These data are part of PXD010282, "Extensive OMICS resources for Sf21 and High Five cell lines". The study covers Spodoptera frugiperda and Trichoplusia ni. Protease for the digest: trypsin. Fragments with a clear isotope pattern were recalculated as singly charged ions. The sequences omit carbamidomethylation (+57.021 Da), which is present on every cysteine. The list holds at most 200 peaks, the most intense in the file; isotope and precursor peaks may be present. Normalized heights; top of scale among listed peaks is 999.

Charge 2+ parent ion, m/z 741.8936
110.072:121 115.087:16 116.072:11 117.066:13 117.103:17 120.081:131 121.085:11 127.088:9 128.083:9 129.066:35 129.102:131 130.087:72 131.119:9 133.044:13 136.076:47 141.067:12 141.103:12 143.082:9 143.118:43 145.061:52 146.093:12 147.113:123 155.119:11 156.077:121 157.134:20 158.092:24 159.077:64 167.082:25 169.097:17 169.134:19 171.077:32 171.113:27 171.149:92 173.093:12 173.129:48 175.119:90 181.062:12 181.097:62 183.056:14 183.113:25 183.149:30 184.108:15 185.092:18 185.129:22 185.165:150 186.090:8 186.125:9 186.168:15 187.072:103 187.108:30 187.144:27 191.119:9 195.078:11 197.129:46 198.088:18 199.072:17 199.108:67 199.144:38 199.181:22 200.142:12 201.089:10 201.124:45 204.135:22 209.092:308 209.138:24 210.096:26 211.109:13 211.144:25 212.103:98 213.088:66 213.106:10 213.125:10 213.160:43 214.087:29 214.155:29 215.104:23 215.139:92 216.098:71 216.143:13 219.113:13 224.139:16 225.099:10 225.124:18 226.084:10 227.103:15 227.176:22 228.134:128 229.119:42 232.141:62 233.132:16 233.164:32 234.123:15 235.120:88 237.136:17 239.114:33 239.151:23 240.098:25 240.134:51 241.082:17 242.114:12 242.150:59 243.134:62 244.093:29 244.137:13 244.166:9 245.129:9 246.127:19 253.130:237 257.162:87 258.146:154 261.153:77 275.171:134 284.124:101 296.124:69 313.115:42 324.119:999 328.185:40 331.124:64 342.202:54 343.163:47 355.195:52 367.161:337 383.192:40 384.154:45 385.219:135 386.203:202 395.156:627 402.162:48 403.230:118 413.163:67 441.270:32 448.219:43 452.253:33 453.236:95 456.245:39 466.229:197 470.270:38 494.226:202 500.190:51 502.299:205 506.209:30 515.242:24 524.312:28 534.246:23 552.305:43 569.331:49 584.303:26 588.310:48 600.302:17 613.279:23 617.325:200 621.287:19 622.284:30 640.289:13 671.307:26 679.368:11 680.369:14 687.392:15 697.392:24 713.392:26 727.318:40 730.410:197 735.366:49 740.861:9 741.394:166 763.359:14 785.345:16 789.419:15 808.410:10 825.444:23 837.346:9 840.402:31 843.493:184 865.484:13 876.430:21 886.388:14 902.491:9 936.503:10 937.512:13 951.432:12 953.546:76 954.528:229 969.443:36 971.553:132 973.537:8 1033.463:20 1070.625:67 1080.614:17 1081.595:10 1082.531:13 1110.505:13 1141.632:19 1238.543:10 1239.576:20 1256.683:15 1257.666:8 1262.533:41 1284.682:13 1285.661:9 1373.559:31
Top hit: EPDAVQLLDVQQK, very strong, 99%
Formula: C64H107N17O23
Theoretical neutral mass: 1481.7726 Da
Share of listed intensity explained: 53%
Cleavages seen: 10 of 12
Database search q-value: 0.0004
Order taken from the database: E1-P2, D3-A4
Annotated peaks:
129.102,y1-H2O
130.087,y1-NH3
143.118,int. AV-CO
147.113,y1
159.077,int. DA-CO
171.113,int. AV
185.092,int. PD-CO
187.072,int. DA
187.108,int. DV-CO
199.108,a2
199.181,int. LL-CO
201.124,int. LD-CO
209.092,b2-H2O
210.096,b2-H2O M+1
213.088,int. PD
214.155,int. QL-CO
215.104,int. DV
227.103,b2
227.176,int. LL
228.134,int. VQ
229.119,int. LD
242.150,int. QL
257.162,y2-H2O
258.146,y2-NH3
275.171,y2
284.124,int. PDA
324.119,b3-H2O
328.185,int. LDV
342.202,int. LLD
343.163,int. DVQ
383.192,int. PDAV
385.219,y3-H2O
386.203,y3-NH3
395.156,b4-H2O
403.230,y3
413.163,b4
441.270,int. LLDV
456.245,int. LDVQ
494.226,b5-H2O
502.299,y4
600.302,y5-NH3
617.325,y5
622.284,b6-H2O
640.289,b6
730.410,y6
735.366,b7-H2O
843.493,y7
953.546,y8-H2O
954.528,y8-NH3
971.553,y8
1070.625,y9
1256.683,y11